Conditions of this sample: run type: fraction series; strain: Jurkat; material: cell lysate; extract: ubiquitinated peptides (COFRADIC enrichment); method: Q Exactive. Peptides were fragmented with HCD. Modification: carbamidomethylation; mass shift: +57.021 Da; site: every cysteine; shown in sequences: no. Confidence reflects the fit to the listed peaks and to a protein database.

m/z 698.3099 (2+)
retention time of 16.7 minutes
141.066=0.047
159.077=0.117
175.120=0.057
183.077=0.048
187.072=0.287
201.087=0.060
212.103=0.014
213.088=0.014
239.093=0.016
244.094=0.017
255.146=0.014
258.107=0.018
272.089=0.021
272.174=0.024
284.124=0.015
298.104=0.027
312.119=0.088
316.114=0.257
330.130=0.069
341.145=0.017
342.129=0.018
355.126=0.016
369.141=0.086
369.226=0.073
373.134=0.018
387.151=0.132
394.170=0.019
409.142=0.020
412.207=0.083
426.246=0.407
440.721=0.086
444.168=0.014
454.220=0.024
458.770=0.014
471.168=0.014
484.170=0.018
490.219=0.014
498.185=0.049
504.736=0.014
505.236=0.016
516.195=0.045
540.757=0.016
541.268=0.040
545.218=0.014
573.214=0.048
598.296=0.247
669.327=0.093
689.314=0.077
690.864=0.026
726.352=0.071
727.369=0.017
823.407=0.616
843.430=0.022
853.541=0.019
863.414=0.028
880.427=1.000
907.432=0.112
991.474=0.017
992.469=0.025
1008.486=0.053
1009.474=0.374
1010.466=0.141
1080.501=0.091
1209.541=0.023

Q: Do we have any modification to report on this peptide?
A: None.

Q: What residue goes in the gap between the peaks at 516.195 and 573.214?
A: The distance between the peaks is 57.019, which fits the residue mass of glycine (G), 57.021.

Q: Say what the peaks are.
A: 159.08 -> a2; 175.12 -> y1; 183.08 -> internal-EA-H2O; 187.07 -> b2; 201.09 -> internal-EA; 212.10 -> internal-GPG; 244.09 -> internal-AGD; 255.15 -> y2-NH3; 258.11 -> internal-AEG; 272.17 -> y2; 284.12 -> internal-EGP; 298.10 -> b3-H2O; 312.12 -> internal-EEA-H2O; 316.11 -> b3; 330.13 -> internal-EEA; 341.15 -> internal-EGPG; 369.14 -> b4-H2O; 369.23 -> y3; 387.15 -> b4; 412.21 -> y9++; 426.25 -> y4; 440.72 -> y10++; 498.19 -> b5-H2O; 505.24 -> y11++; 516.20 -> b5; 540.76 -> y12++; 541.27 -> y5; 545.22 -> a6; 573.21 -> b6; 598.30 -> y6; 669.33 -> y7; 689.31 -> prec-H2O++; 726.35 -> y8; 823.41 -> y9; 863.41 -> y10-NH3; 880.43 -> y10; 991.47 -> y11-H2O; 1009.47 -> y11; 1080.50 -> y12; 1209.54 -> y13

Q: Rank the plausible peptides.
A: {"GEEAEGPGAGDGPPR": "confident, 99%"}

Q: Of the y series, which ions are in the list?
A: y1, y2, y3, y4, y5, y6, y7, y8, y9, y10, y11, y12 and y13.